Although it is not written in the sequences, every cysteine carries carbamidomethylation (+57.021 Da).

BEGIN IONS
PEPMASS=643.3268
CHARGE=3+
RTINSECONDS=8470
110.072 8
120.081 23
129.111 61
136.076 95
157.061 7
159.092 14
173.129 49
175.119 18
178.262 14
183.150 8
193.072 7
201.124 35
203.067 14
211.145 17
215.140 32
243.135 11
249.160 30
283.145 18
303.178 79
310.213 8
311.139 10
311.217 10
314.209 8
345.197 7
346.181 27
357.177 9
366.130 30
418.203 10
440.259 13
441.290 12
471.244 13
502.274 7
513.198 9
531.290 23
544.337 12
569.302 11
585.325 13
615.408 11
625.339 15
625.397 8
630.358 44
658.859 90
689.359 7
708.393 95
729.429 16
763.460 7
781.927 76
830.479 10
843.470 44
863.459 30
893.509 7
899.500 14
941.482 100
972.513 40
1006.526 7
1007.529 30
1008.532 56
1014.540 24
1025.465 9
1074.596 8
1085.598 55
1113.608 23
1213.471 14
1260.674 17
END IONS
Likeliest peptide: SDYFVFNRPLSALDQR, probability 0.99
Mods: none
Molecular formula: C87H130N24O26
Calculated monoisotopic mass: 1926.9588 Da
Mass error: -0.1 ppm
Share of listed intensity explained: 39%
Cleavages seen: 11 of 15
Species: Rhizobium etli
Neutral mass: 1926.959 Da
Fragment ions: {"y1": 175.12, "y2": 303.18, "y3": 418.20, "y4": 531.29, "y6": 689.36, "y8": 899.50, "y10++": 585.33, "y11++": 658.86, "y12++": 708.39, "y13++": 781.93, "y14++": 863.46, "b2": 203.07, "b3": 366.13, "b4": 513.20, "int. LDQ": 357.18, "immonium F": 120.08, "immonium Y": 136.08}

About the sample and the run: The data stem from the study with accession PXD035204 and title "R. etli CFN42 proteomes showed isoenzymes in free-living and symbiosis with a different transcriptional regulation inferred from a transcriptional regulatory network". Organism of origin: Rhizobium etli CFN 42. Comparative proteomics of Rhizobium etli CFN42 grown free-living for 6 h in ammonium-succinate minimal medium versus bacteroids isolated from Phaseolus vulgaris nodules at 18 days post-inoculation. Protein profiles were used to identify condition-specific isoenzymes and to infer transcriptional regulatory networks for each state. Sample details: strain: CFN42; material: free-living cells; setting: free-living culture; time: 6 h growth; medium: minimal medium with ammonium chloride and succinate. Digestion: trypsin. The peptide ions were fragmented by HCD; the mass spectrometer was LTQ.